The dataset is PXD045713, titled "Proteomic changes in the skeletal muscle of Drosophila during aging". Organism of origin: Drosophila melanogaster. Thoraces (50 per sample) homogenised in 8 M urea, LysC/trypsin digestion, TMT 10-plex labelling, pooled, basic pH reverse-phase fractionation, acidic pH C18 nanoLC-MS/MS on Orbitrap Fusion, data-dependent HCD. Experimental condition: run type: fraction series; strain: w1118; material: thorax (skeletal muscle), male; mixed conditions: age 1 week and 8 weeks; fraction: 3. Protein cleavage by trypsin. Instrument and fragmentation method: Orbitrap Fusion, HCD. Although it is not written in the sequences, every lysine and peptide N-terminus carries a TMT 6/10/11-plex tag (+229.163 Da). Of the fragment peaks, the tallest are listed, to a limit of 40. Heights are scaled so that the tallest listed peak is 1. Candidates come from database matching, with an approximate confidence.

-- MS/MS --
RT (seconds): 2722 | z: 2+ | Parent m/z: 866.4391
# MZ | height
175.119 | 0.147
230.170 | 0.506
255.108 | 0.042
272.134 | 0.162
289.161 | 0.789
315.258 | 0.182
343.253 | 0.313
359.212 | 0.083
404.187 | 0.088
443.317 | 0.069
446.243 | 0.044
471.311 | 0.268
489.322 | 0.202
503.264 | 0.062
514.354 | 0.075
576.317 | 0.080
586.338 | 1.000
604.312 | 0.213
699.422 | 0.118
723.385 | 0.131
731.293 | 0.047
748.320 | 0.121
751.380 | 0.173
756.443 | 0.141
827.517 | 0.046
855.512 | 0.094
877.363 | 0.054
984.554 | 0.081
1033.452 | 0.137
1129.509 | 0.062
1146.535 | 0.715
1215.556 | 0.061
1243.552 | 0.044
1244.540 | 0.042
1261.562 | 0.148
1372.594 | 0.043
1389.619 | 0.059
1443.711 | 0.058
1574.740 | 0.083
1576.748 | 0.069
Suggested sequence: LQDIGVENTEDNR
Probability correct: 99%
PTMs: only the fixed ones; Elemental formula: C68[13C]4H119N20[15N]O28; Cleavages seen: 10 of 12; Precursor neutral mass: 1730.864 Da; Order not shown by the fragments: N8-E10
Peak labels: 586.338 b3 | 289.161 y2 | 1146.535 y10 | 230.170 tag ion | 343.253 b1 | 471.311 b2 | 315.258 a1 | 272.134 y2-NH3 | 1261.562 y11 | 175.119 y1 | 756.443 b5 | 1033.452 y9 | 748.320 y6 | 699.422 b4 | 855.512 b6 | 404.187 y3 | 984.554 b7 | 443.317 a2 | 1129.509 y10-NH3 | 1389.619 y12 | 1443.711 b11 | 877.363 y7 | 731.293 y6-NH3 | 827.517 a6 | 1243.552 y11-H2O | 1372.594 y12-NH3 | 1244.540 y11-NH3